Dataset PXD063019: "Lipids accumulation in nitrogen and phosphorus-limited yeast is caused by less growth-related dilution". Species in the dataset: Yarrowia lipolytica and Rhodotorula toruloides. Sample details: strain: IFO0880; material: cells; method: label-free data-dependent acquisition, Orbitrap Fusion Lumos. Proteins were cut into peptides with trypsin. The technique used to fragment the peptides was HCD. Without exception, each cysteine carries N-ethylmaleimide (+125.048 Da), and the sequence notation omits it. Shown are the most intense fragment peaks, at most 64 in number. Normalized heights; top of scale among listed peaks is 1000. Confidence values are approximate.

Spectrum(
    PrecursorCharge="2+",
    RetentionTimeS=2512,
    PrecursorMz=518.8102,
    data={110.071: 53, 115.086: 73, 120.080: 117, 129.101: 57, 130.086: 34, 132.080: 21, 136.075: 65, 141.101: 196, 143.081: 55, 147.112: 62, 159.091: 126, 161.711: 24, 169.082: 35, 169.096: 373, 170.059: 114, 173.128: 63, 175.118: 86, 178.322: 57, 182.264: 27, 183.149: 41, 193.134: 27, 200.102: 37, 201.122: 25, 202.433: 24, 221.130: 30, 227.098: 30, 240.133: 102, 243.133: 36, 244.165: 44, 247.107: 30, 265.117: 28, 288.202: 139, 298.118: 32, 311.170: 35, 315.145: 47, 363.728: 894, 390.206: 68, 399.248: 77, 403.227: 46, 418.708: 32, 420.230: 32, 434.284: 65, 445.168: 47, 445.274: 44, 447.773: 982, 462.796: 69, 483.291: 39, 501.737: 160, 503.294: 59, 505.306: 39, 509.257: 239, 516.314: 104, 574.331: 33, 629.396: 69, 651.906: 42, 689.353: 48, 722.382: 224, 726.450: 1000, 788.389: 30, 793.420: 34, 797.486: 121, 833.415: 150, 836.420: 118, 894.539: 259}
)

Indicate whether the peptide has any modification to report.
Nope.

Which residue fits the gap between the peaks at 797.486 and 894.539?
It works out to 97.053, which fits proline (P) (residue mass 97.053).

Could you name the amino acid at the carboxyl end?
The residue is lysine (K).

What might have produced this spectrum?
- AAPAPIAGAGLK, probability 99%

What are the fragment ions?
- a2, 115.086
- y1-H2O, 129.101
- y1-NH3, 130.086
- int(AP-CO), 141.101
- b2, 143.081
- y1, 147.112
- int(AP), 169.096
- int(AGA), 200.102
- b3, 240.133
- b4, 311.170
- y8 2+, 363.728
- y9 2+, 399.248
- y5, 445.274
- y10 2+, 447.773
- y11 2+, 483.291
- b6-H2O, 503.294
- y6, 516.314
- b7-H2O, 574.331
- y7, 629.396
- y8, 726.450
- y9, 797.486
- y10, 894.539

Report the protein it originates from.
Peptidyl-prolyl cis-trans isomerase-like 2 (Rt10032_c06g2907, A0A511KET8, Rhodotorula toruloides), residues 521 to 532; the same sequence is also encoded elsewhere (other genes: 1).